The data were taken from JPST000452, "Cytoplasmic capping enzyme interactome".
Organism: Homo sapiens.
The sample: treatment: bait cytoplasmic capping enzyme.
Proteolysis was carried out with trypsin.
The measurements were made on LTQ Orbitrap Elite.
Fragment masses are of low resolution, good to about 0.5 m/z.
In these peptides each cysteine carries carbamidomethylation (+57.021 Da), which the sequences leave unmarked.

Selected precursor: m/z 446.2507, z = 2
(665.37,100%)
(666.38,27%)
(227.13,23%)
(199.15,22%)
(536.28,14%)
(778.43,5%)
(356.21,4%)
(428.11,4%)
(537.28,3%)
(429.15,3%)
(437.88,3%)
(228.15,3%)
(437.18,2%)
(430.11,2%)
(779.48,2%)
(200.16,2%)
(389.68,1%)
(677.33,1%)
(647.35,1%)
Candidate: LLEGNFAK - good
Modified residues: none
Calculated mass: 890.4862 Da
Precursor error: +0.8 ppm
Explained intensity: 92%
Bonds covered: 3 of 7
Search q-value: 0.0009
Protein's organism: Homo sapiens
Identified fragments: a2 (199.15); b2 (227.13); b3 (356.21); parent-H2O(2+) (437.18); y5 (536.28); y5 iso1 (537.28); y6-H2O (647.35); y6 (665.37); y6 iso1 (666.38); y7 (778.43); y7 iso1 (779.48)